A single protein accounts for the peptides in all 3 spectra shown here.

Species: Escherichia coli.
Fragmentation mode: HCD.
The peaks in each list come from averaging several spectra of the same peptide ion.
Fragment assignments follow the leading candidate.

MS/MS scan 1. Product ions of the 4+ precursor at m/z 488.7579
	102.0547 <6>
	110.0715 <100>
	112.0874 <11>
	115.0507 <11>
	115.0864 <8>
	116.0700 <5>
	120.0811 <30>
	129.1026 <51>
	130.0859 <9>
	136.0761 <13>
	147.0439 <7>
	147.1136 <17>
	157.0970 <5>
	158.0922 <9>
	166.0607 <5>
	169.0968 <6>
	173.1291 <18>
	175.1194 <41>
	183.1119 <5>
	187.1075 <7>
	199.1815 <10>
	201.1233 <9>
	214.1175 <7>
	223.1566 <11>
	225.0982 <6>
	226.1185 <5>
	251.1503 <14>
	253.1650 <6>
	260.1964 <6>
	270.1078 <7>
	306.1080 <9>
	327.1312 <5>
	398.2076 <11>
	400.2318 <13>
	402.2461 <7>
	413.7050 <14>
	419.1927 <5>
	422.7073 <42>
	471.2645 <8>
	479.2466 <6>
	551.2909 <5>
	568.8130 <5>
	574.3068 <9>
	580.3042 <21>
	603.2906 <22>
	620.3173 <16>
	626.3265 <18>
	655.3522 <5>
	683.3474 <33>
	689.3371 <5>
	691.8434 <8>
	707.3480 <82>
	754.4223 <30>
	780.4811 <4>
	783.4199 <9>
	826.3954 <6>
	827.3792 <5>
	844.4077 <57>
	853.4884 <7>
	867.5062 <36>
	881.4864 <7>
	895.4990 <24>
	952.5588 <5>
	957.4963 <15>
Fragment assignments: 175.1194 y1 +R | 402.2461 y3 +LN | 620.3173 y4 +W(diox) | 707.3480 y5 +S | 844.4077 y6 +H | 422.7073 y6^2+ | 957.4963 y7 +I | 479.2466 y7^2+ | 691.8434 y12^2+ | 551.2909 y14^3+ +LR | 580.3042 y15^3+ +S | 115.0507 b2 +GG | 214.1175 b3 +V | 158.0922 y1-17 | 603.2906 y4-17 | 689.3371 y5-18 | 826.3954 y6-18 | 827.3792 y6-17 | 413.7050 y6-18^2+ | 129.1026 int. GV-28 | 157.0970 int. GV | 169.0968 int. VS-18 | 173.1291 int. SL-28 | 183.1119 int. SL-18 | 187.1075 int. VS | 201.1233 int. SL | 223.1566 int. IH-28 | 225.0982 int. HS | 251.1503 int. IH | 270.1078 int. PGD | 306.1080 int. SW(diox) | 327.1312 int. PGDG | 419.1927 int. SW(diox)L | 110.0715 H immonium | 112.0874 R-17 immonium
Peptide candidates:
1. GGVSLRPGDGVIHSW(diox)LNR (confidence 99%)

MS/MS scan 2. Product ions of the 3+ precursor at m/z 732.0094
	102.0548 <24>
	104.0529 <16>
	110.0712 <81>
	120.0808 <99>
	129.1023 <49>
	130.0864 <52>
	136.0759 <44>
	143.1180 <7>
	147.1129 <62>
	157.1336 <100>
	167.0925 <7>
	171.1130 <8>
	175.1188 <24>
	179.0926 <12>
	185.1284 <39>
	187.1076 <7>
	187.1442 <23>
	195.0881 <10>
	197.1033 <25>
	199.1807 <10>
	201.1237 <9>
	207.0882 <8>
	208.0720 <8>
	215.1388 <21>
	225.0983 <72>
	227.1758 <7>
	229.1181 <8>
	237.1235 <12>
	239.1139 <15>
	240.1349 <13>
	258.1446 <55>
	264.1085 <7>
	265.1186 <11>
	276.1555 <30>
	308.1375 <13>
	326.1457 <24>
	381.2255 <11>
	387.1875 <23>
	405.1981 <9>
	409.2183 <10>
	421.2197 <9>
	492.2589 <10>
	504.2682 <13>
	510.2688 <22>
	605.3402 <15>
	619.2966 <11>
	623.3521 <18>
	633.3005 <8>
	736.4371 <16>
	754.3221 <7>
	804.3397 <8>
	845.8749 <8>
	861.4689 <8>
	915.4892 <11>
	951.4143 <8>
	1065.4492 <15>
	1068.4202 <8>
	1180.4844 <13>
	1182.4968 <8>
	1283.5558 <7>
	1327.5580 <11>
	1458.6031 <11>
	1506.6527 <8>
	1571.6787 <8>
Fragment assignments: 147.1129 y1 +K | 276.1555 y2 +E | 405.1981 y3 +E | 504.2682 y4 +V | 804.3397 y6 +YD(na) | 951.4143 y7 +F | 1065.4492 y8 +N | 1180.4844 y9 +D | 1327.5580 y10 +F | 1458.6031 y11 +M | 1571.6787 y12 +L | 185.1284 b2 +AL | 409.2183 b4 +SH | 510.2688 b5 +T | 623.3521 b6 +L | 736.4371 b7 +L | 845.8749 b14^2+ | 129.1023 y1-18 | 130.0864 y1-17 | 258.1446 y2-18 | 387.1875 y3-18 | 492.2589 b5-18 | 605.3402 b6-18 | 157.1336 a2 | 381.2255 a4 | 187.1442 int. TL-28 | 197.1033 int. SH-28 | 199.1807 int. LL-28 | 201.1237 int. LS | 207.0882 int. SH-18 | 215.1388 int. TL | 225.0983 int. SH | 227.1758 int. LL | 229.1181 int. VE | 239.1139 int. HT | 308.1375 int. SHT-18 | 326.1457 int. SHT | 102.0548 E immonium | 104.0529 M immonium | 110.0712 H immonium | 120.0808 F immonium | 136.0759 Y immonium
Peptide candidates:
1. ALSHTLLMFDNFYDVEEK, carrying a sodium ion in place of a proton (+21.982 Da) at an undetermined site (confidence 99%)

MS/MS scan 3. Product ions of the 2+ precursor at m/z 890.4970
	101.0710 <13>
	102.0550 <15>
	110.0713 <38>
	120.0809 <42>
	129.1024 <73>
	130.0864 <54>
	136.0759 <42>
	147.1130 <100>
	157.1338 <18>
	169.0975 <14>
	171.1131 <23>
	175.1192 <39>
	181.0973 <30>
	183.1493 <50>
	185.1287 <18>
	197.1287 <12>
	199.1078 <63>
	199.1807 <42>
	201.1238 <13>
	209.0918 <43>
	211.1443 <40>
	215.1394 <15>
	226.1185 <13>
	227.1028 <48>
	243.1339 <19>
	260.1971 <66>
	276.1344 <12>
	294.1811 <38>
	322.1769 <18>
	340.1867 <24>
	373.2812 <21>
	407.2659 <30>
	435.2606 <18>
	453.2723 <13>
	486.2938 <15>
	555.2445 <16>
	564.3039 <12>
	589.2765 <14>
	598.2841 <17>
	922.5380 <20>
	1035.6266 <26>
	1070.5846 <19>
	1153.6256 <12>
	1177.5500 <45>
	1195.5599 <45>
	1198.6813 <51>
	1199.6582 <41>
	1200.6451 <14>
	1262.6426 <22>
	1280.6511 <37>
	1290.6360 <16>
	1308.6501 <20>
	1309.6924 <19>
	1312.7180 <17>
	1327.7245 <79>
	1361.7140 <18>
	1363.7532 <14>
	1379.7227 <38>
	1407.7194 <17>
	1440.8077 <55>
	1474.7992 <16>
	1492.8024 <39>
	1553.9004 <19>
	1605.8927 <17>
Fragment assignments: 147.1130 y1 +K | 260.1971 y2 +L | 373.2812 y3 +L | 1327.7245 y11 | 1440.8077 y12 +I | 1553.9004 y13 +I | 227.1028 b2 +EP | 340.1867 b3 +I | 453.2723 b4 +I | 1195.5599 b10 | 1308.6501 b11 +I | 1407.7194 b12 +V | 129.1024 y1-18 | 130.0864 y1-17 | 209.0918 b2-18 | 322.1769 b3-18 | 435.2606 b4-18 | 1177.5500 b10-18 | 1290.6360 b11-18 | 102.0550 a1 | 199.1078 a2 | 1280.6511 a11 | 1379.7227 a12 | 183.1493 int. PI-28 | 211.1443 int. PI | 136.0759 Y immonium
Peptide candidates:
1. EPIIEYLNSNIVLLK and a sodium ion in place of a proton (+21.982 Da), position not fixed by the fragments (confidence 99%)

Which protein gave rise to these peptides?
Aconitate hydratase B (acnB, P36683).

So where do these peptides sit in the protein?
ALSHTLLMFDNFYDVEEK (118-135), GGVSLRPGDGVIHSWLNR (468-485), EPIIEYLNSNIVLLK (614-628).

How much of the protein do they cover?
Covered residues: 51/865 (6%).